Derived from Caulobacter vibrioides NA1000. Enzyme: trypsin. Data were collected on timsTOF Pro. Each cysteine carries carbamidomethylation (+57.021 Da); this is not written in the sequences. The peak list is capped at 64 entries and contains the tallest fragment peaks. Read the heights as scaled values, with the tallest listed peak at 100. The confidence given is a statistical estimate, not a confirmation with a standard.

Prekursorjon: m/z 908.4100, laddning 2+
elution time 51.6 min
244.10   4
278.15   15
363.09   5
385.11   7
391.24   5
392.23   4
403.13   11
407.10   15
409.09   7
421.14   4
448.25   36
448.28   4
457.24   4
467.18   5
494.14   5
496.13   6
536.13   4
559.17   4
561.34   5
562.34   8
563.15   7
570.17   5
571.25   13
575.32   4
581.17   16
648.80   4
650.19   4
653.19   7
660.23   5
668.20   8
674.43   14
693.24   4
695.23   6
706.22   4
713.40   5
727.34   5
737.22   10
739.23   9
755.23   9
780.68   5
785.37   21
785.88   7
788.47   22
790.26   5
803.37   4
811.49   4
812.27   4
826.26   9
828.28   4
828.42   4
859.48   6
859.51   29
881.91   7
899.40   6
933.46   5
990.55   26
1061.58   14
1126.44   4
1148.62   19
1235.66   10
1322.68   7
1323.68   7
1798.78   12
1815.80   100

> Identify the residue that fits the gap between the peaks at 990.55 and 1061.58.
Between the peaks lies a gap of 71.03, matching alanine (A), for which the residue mass is 71.04.

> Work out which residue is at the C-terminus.
K, that is, lysine.

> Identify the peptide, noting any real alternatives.
MDCSSSSAMANLIGIMK
Chance of being right: 0.99

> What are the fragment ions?
y3 at 391.24, b3 at 407.10, y4 at 448.25, b4 at 494.14, y5 at 561.34, b5-H2O at 563.15, b5 at 581.17, b6-H2O at 650.19, b6 at 668.20, y6 at 674.43, b7-H2O at 737.22, b7 at 755.23, y15²⁺ at 785.37, y7 at 788.47, b8 at 826.26, y8 at 859.51, prec-H2O²⁺ at 899.40, y9 at 990.55, y10 at 1061.58, y11 at 1148.62, y12 at 1235.66, y13 at 1322.68, y13+i at 1323.68, prec at 1815.80

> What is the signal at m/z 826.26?
The signal at m/z 826.26 corresponds to b8, namely the first 8 residues (MDCSSSSA), charge 1+.

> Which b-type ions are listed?
b3, b4, b5, b6, b7 and b8.

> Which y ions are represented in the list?
y3, y4, y5, y6, y7, y8, y9, y10, y11, y12, y13 and y15.

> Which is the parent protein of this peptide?
Phosphoglucomutase (CCNA_00083, A0A0H3C2P3), residues 276 to 292.